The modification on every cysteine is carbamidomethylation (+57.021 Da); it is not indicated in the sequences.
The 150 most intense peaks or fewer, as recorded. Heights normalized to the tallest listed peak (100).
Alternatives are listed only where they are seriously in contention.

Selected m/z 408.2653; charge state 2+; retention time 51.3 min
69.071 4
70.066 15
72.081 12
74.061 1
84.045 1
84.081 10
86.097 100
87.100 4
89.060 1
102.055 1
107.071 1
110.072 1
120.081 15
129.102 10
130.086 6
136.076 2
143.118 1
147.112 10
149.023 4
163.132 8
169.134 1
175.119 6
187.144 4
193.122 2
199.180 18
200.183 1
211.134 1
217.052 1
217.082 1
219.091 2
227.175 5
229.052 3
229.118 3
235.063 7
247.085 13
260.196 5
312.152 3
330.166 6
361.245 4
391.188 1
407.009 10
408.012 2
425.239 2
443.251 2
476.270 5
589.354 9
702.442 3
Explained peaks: 147.112 (y1); 260.196 (y2); 361.245 (y3); 476.270 (y4); 589.354 (y5); 702.442 (y6); 227.175 (b2); 129.102 (y1-H2O); 130.086 (y1-NH3); 199.180 (a2); 217.082 (internal DT); 229.118 (internal LD); 312.152 (internal LDT-H2O); 330.166 (internal LDT); 443.251 (internal ILDT); 74.061 (imm T); 84.081 (imm K-NH3); 86.097 (imm L/I); 87.100 (imm L/I isotope); 200.183 (a2 isotope)
Best candidate: LILDTIK 0.50 / ILIDTLK 0.50

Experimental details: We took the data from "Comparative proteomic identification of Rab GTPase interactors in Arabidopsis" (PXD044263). The sample is from Arabidopsis thaliana. Sample conditions: strain: Col-0; material: roots; treatment: naphthyl acetic acid; dose: 5 µM; time: 3 days after treatment (17 days growth); medium: 0.3x Murashige and Skoog, 1% sucrose, liquid; extract: anti-GFP co-immunoprecipitation of crosslinked microsomes. Digest: trypsin. Acquired on Q Exactive.